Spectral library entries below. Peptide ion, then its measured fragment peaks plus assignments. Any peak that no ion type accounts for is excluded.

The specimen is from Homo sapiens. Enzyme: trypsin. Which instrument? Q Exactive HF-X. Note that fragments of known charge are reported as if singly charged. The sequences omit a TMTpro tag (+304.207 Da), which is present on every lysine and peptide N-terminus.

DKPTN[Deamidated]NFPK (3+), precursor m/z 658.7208
120.081   101 imm. F
305.214   393 whole tag
420.242   372 b1
451.320   396 y1
548.374   999 y2
695.436   83 y3
809.484   165 y4
824.546   70 a2
852.545   162 b2
924.513   54 y5
1007.550   59 y6-H2O
1008.536   83 y6-NH3
1165.668   295 b5
1279.715   292 b6
1398.790   171 a7
1426.769   97 b7
1554.909   71 y8
Reliability: 98%

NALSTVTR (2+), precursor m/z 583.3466
112.087   47 imm. R-NH3
157.109   18 y1-H2O
158.093   92 y1-NH3
175.119   434 y1
259.140   99 y2-NH3
276.167   55 y2
305.214   87 whole tag
358.209   23 y3-NH3
375.235   31 y3
419.258   71 b1
476.283   29 y4
490.296   153 b2
563.316   40 y5
574.343   30 p-H2O++
574.836   20 p-NH3++
603.380   104 b3
672.402   54 b4-H2O
676.398   39 y6
690.412   87 b4
747.437   96 y7
773.448   116 b5-H2O
791.461   114 b5
890.526   37 b6
1165.688   999 p
Reliability: 99%